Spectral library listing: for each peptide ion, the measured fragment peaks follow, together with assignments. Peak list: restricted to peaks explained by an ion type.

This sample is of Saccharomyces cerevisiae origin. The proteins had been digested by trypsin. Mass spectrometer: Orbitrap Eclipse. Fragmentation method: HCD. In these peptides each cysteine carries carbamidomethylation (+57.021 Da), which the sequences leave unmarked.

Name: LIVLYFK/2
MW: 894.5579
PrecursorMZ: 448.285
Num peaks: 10
199.180 100 a2
213.159 23 internal-IV
227.174 18 b2
276.170 7 y2-H2O
294.180 46 y2
376.222 22 internal-VLY
457.242 39 y3
570.328 32 y4
669.395 93 y5
782.481 14 y6
Conf.: 0.99

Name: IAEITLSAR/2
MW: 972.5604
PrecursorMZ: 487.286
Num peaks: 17
157.133 34 a2
175.118 8 y1
185.128 43 b2
197.127 10 internal-IT-H2O
201.085 8 internal-AE
201.123 4 internal-LS
215.138 10 internal-IT
246.154 8 y2
286.177 5 a3
314.170 29 b3
333.187 17 y3
446.272 23 y4
547.319 79 y5
660.403 52 y6
771.429 12 y7-H2O
789.444 100 y7
860.481 72 y8
Conf.: 0.99

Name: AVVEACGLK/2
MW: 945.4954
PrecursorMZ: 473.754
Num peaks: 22
171.112 24 b2
171.148 4 internal-VV-CO
199.143 1 internal-VV
201.123 18 internal-VE-CO
229.118 8 internal-VE
260.196 2 y2
270.181 3 b3
289.097 4 internal-ACG
300.154 3 internal-VEA
317.218 9 y3
331.143 2 internal-CGL
388.702 4 y7 2+
418.139 2 internal-EACG
465.245 1 precursor-NH3 2+
477.252 12 y4
548.285 39 y5
602.296 3 a6
630.290 3 b6
659.316 8 y6-H2O
677.327 53 y6
776.394 100 y7
875.460 2 y8
Conf.: 0.99